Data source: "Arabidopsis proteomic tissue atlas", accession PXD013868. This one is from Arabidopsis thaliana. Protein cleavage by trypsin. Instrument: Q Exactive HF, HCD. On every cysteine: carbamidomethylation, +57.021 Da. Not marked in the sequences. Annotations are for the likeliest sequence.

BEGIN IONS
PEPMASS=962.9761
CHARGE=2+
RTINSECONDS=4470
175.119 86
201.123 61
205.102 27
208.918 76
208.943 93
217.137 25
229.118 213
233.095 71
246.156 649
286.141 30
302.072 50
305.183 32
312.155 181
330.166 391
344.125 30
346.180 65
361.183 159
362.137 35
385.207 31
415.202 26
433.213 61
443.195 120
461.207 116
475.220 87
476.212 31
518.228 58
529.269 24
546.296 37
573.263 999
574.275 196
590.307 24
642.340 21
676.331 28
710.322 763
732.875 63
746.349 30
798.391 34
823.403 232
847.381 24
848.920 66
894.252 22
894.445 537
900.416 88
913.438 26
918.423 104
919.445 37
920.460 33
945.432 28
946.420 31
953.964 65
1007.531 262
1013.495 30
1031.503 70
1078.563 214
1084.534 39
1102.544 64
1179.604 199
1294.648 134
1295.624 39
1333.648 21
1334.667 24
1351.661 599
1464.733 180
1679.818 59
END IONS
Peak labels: 175.119 is y1; 201.123 is a2; 205.102 is internal TM-CO; 229.118 is b2; 233.095 is internal TM; 246.156 is y2; 286.141 is internal LGD; 312.155 is b3-H2O; 330.166 is b3; 344.125 is internal ETM-H2O; 346.180 is internal TML; 361.183 is y3; 362.137 is internal ETM; 433.213 is a4; 443.195 is b4-H2O; 461.207 is b4; 475.220 is internal ETML; 476.212 is y4; 573.263 is y5; 590.307 is y11²⁺; 676.331 is y13²⁺; 710.322 is y6; 732.875 is y14²⁺; 746.349 is b7; 798.391 is y15²⁺; 823.403 is y7; 847.381 is b8; 848.920 is y16²⁺; 894.445 is y8; 900.416 is b9-H2O; 913.438 is y17²⁺; 918.423 is b9; 953.964 is precursor-H2O²⁺; 1007.531 is y9; 1013.495 is b10-H2O; 1031.503 is b10; 1078.563 is y10; 1084.534 is b11-H2O; 1102.544 is b11; 1179.604 is y11; 1294.648 is y12; 1333.648 is y13-H2O; 1334.667 is b13-H2O; 1351.661 is y13; 1464.733 is y14; 1679.818 is b16
Peptide matches:
1) VETMLGDTAIAIHPDDAR (99%)
Formula: C81H133N23O29S
Monoisotopic mass: 1923.9360 Da
Mass error: +0.8 ppm
Matched intensity: 90%
Backbone bonds with an ion: 17 of 17
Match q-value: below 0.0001
Observed mass: 1923.938 Da
Residues whose order the peaks leave open: none